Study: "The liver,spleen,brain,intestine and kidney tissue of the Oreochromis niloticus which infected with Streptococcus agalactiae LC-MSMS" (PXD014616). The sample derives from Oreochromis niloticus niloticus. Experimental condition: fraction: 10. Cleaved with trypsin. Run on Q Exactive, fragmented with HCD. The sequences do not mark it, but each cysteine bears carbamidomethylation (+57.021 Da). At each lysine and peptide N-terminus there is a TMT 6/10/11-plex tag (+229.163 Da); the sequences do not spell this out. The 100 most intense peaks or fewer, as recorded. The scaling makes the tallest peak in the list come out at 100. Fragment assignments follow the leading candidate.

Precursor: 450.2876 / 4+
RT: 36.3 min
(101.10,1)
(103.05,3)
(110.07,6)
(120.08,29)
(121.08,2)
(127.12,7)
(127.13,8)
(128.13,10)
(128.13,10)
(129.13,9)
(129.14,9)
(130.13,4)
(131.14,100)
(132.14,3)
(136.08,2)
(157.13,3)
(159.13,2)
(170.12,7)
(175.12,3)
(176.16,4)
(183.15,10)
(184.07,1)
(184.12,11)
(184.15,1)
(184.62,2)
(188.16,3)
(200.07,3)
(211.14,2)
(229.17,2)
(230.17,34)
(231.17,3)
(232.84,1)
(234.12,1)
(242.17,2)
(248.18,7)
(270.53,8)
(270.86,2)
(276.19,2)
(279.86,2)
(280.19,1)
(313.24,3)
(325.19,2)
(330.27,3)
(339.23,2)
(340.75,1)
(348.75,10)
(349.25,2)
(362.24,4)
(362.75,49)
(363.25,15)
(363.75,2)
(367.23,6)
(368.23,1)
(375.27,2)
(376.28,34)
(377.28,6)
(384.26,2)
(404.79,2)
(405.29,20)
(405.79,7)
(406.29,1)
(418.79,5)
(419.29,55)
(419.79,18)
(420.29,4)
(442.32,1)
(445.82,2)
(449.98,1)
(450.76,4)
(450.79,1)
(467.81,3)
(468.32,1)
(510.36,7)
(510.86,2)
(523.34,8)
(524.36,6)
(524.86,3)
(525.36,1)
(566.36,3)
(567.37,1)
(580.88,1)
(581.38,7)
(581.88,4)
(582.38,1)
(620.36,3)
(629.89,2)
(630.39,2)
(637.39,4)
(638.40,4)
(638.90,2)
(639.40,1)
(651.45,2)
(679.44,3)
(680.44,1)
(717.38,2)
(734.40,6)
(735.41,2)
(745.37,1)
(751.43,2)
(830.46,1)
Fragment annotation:
376.28 y1
523.34 y2
637.39 y3
751.43 y4
367.23 b1
184.12 b1++
362.75 b2++
242.17 b2+++
419.29 b3++
279.86 b3+++
467.81 b4++
524.36 b5++
581.38 b6++
638.40 b7++
620.36 y3-NH3
734.40 y4-NH3
629.89 b7-NH3++
339.23 a1
183.15 internal IP-CO
211.14 internal IP
325.19 internal PIN
110.07 Imm-H
120.08 Imm-F
230.17 cleaved tag
127.12 tag reporter
127.13 tag reporter
128.13 tag reporter
128.13 tag reporter
129.13 tag reporter
129.14 tag reporter
130.13 tag reporter
131.14 tag reporter
121.08 Imm-F isotope
132.14 tag reporter isotope
184.15 internal IP-CO isotope
184.62 b1++ isotope
231.17 cleaved tag isotope
280.19 b3+++ isotope
363.25 b2++ isotope
363.75 b2++ 2nd isotope
368.23 b1 isotope
377.28 y1 isotope
419.79 b3++ isotope
420.29 b3++ 2nd isotope
468.32 b4++ isotope
524.86 b5++ isotope
525.36 b5++ 2nd isotope
581.88 b6++ isotope
582.38 b6++ 2nd isotope
630.39 b7-NH3++ isotope
638.90 b7++ isotope
639.40 b7++ 2nd isotope
735.41 y4-NH3 isotope
Possible peptides:
- HKIPINNFK, secure, 99%
Calculated mass: 1797.1234 Da
Backbone bonds with an ion: 8 of 8
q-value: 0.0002
Order taken from the database: none